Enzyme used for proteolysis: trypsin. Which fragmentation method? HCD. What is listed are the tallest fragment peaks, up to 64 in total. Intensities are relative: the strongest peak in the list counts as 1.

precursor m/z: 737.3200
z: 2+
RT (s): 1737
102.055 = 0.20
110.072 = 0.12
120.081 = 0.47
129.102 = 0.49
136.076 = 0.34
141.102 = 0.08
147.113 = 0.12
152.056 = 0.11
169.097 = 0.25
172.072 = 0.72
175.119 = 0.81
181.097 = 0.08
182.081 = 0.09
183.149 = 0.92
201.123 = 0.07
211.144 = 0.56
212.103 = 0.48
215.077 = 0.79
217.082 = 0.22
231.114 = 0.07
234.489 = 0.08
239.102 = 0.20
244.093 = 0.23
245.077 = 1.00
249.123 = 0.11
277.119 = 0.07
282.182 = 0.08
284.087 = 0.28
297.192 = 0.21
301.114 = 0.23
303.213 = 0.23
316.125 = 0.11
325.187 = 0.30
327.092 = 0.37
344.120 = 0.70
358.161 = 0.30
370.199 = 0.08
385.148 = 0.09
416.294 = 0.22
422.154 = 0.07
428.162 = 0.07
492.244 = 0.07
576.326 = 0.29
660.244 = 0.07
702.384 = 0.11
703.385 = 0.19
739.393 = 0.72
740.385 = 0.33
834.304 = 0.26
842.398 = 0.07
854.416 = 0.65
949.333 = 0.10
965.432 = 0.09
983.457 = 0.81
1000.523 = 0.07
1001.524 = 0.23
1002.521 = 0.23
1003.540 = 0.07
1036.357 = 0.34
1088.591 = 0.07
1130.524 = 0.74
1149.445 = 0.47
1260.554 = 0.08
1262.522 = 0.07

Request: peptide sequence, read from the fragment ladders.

Neutral precursor mass: 1472.625 Da, from m/z 737.3200 at charge 2+.

y series read C-terminus first; origin at water plus a proton (19.018):
y1 175.119: +156.101 = R
y2 303.213: +128.094 = K
y3 416.294: +113.081 = L/I
y4 576.326: +160.032 = C(+57.02)
y5 739.393: +163.067 = Y
y6 854.416: +115.023 = D
y7 983.457: +129.041 = E
y8 1130.524: +147.067 = F
From the final y ion to the whole peptide (MH+): 343.11 = a gap, not read here

Reading the b ions from the N-terminus, with a proton (1.007) as the start:
b? 215.077: +214.070 = a gap, not read here
b? 344.120: +129.043 = E

The steps fix [214.070 Da]EFEDYC(+57.02)LKR, where a mass stands for residues that they leave open. L = Leu or Ile.

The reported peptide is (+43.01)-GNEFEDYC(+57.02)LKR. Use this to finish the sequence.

(+43.01)-GN accounts for the 214.070 gap (calc. 214.070).
Peptide mass: 1472.635 Da (calculated).

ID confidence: 0.90
Fragment assignments:
175.119 → y1
303.213 → y2
416.294 → y3
576.326 → y4
739.393 → y5
370.199 → y5^2
854.416 → y6
983.457 → y7
1130.524 → y8
215.077 → b2
344.120 → b3
965.432 → y7-18
327.092 → b3-17
316.125 → a3
217.082 → internal ED-28
244.093 → internal NE
245.077 → internal ED
249.123 → internal EF-28
277.119 → internal EF
102.055 → immonium E
120.081 → immonium F
136.076 → immonium Y